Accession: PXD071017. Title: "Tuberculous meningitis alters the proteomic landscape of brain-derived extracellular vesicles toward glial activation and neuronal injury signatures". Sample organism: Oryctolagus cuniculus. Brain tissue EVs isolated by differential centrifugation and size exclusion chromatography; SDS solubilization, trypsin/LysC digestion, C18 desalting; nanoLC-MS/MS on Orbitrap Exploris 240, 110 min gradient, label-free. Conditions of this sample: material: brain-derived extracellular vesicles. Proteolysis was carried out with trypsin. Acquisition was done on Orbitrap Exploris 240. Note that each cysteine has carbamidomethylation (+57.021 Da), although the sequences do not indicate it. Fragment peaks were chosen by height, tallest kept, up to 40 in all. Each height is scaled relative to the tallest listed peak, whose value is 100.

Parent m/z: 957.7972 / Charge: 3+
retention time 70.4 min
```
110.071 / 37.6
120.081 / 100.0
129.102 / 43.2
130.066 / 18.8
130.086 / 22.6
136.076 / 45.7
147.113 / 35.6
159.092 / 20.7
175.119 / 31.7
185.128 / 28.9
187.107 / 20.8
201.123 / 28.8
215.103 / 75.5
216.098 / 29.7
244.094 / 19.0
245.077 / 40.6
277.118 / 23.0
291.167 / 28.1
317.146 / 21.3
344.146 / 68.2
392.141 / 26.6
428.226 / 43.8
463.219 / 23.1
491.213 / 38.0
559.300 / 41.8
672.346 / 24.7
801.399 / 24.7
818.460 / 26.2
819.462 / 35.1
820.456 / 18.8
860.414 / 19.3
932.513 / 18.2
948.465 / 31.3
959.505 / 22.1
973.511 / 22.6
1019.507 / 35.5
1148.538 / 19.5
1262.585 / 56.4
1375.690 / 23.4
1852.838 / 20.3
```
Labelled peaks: 147.113 = y1 +K | 291.167 = y3 +SG | 428.226 = y4 +H | 672.346 = y6 +LM | 801.399 = y7 +E | 948.465 = y8 +F | 1148.538 = y10 +EA | 1262.585 = y11 +N | 1375.690 = y12 +I | 215.103 = b2 +VD | 344.146 = b3 +E | 491.213 = b4 +F | 1019.507 = b9 | 1852.838 = b16 | 129.102 = y1-H2O | 130.086 = y1-NH3 | 187.107 = a2 | 463.219 = a4 | 201.123 = int(VT) | 216.098 = int(TN) | 244.094 = int(DQ) | 245.077 = int(DE) | 277.118 = int(EF) | 317.146 = int(TNT) | 110.071 = Imm-H | 120.081 = Imm-F
Suggested sequence: VDEFVTNTLSFDQINEAFELMHSGK [fairly confident, 90%]
Mods: none
Formula: C127H191N31O43S
Precursor error: +9.2 ppm
Share of listed intensity explained: 71%
Cleavages seen: 14 of 24
Protein match: Alcohol dehydrogenase class-3 (ADH5, O19053)
Residues: 342-366
Protein's organism: Oryctolagus cuniculus
Measured neutral mass: 2870.370 Da